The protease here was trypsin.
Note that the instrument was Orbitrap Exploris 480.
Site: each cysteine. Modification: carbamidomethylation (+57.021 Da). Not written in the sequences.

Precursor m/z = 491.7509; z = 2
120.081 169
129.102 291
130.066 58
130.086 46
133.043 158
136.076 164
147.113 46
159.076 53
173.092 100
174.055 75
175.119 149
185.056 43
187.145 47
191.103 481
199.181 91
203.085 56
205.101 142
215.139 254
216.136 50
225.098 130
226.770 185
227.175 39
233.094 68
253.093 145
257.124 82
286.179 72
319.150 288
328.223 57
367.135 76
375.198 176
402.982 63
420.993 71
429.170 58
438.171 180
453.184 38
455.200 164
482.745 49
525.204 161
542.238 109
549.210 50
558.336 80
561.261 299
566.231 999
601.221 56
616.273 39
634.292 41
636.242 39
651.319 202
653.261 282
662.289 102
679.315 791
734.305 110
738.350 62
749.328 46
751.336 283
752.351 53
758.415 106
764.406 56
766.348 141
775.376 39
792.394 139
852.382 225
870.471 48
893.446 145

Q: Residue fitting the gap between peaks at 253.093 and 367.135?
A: The residue matching the gap of 114.042 is asparagine (N), residue mass 114.043.

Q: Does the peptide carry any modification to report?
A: No modifications to list.

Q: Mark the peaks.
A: 173.092 y2-H2O | 191.103 y2 | 225.098 a2 | 253.093 b2 | 286.179 y3-H2O | 328.223 internal LLT | 367.135 b3 | 429.170 internal DNAQ | 438.171 b4 | 482.745 precursor-H2O²⁺ | 549.210 b5-NH3 | 566.231 b5 | 651.319 a6 | 662.289 b6-NH3 | 679.315 b6 | 764.406 a7 | 775.376 b7-NH3 | 792.394 b7 | 893.446 b8

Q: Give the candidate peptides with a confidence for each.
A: HDNAQLLTA
ID confidence: very high

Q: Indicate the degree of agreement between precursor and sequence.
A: -0.7 ppm, based on a calculated m/z of 491.7513.

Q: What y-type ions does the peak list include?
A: y2.

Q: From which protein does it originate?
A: Zinc metalloproteinase-disintegrin-like batroxstatin-1 (C5H5D2, Bothrops atrox), residues 96 to 104; it is shared, with other genes numbering 12.

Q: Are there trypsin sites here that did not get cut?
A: Count: 0.